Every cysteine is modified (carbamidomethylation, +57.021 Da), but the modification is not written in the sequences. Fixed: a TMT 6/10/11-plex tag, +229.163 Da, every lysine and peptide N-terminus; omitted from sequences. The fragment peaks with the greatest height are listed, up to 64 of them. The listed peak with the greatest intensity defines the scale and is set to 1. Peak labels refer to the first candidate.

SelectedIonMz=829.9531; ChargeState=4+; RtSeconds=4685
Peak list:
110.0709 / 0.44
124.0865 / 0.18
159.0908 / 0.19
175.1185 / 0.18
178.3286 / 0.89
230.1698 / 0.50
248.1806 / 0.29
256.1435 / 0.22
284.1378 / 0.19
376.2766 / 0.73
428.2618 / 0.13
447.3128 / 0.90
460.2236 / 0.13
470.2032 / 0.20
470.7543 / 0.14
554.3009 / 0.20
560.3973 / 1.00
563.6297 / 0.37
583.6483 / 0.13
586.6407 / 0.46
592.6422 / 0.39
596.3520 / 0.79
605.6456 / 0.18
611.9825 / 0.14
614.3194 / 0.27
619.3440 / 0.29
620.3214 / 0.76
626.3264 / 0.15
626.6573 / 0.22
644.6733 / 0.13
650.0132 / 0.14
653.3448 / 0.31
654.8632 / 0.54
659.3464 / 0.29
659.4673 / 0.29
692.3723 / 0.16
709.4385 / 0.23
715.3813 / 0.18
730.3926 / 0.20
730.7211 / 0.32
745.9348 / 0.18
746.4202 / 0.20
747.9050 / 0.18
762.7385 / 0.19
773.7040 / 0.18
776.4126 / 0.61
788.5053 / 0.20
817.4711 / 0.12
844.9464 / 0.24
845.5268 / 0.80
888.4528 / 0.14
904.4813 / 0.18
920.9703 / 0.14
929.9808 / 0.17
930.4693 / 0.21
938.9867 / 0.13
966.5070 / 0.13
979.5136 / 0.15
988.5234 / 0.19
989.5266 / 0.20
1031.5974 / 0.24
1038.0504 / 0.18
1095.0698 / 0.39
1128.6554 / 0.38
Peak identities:
mz,ion
376.2766,y1
447.3128,y2
560.3973,y3
659.4673,y4
788.5053,y5
845.5268,y6
1031.5974,y7
1128.6554,y8
460.2236,b2
817.4711,b3
619.3440,b7++
654.8632,b8++
747.9050,b9++
776.4126,b10++
844.9464,b11++
563.6297,b11+++
888.4528,b12++
592.6422,b12+++
938.9867,b13++
626.3264,b13+++
988.5234,b14++
659.3464,b14+++
1038.0504,b15++
692.3723,b15+++
1095.0698,b16++
730.3926,b16+++
762.7385,b17+++
929.9808,b13-H2O++
930.4693,b13-NH3++
979.5136,b14-H2O++
256.1435,int. PW-CO
284.1378,int. PW
470.2032,int. PWGE
110.0709,immonium H
159.0908,immonium W
230.1698,tag ion
626.6573,b13+++ iso1
730.7211,b16+++ iso1
Peptide call: DDKASYVAWGHSTVVNPWGEVLAK
Estimated confidence: very strong, 99%
Modifications: only the fixed ones | Theoretical neutral mass: 3315.7860 Da | Precursor mass error: -0.8 ppm | Backbone bonds with an ion: 19 of 23 | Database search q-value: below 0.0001 | Protein: Omega-amidase NIT2 (NIT2, Q9NQR4) | Location: 211-234 | Protein's organism: Homo sapiens | Precursor neutral mass: 3315.783 Da

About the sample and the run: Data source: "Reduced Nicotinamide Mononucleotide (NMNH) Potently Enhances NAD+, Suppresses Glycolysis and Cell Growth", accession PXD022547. Organism(s): Homo sapiens. Sample details: material: cultured cells. Proteins were digested with trypsin. Instrument: Orbitrap Fusion Lumos; fragmentation: HCD.